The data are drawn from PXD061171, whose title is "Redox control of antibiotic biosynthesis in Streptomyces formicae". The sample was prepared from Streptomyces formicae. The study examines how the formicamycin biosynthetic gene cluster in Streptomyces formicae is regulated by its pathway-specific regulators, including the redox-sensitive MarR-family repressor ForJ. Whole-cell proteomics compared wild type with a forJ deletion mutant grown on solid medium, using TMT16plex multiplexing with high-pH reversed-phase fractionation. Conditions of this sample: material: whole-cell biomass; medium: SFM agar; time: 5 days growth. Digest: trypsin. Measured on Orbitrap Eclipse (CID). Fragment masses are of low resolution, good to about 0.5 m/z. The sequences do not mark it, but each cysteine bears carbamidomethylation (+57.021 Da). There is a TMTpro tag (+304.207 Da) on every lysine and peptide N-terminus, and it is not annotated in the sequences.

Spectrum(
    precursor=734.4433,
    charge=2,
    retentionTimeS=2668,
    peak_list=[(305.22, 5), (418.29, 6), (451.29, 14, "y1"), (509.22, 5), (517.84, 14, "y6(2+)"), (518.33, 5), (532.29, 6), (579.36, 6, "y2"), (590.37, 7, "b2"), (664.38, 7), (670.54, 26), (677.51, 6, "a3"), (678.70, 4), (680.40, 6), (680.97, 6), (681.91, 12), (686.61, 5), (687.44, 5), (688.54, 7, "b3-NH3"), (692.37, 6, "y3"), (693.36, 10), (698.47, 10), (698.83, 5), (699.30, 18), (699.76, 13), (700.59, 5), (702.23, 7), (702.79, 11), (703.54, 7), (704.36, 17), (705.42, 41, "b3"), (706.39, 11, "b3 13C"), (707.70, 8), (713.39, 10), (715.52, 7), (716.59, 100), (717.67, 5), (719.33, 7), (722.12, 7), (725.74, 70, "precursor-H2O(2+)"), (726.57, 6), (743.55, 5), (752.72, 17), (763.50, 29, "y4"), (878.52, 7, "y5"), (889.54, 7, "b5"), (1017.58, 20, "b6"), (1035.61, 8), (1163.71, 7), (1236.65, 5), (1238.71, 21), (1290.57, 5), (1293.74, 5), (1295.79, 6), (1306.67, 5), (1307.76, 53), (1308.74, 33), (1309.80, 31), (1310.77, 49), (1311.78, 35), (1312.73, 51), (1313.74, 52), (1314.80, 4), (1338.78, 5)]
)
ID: ERDALQK
Estimated probability: 99%
Modifications: only the fixed ones; Molecular formula: C51[13C]14H112N14[15N]4O19; Intensity explained: 25%; Bond coverage: 6 of 6; From protein: non-specific serine/threonine protein kinase (KY5_2389c, A0A291Q7F2); Position in protein: 287-293; Species: Streptomyces formicae; Measured neutral mass: 1466.872 Da; Residues the ladder does not order: none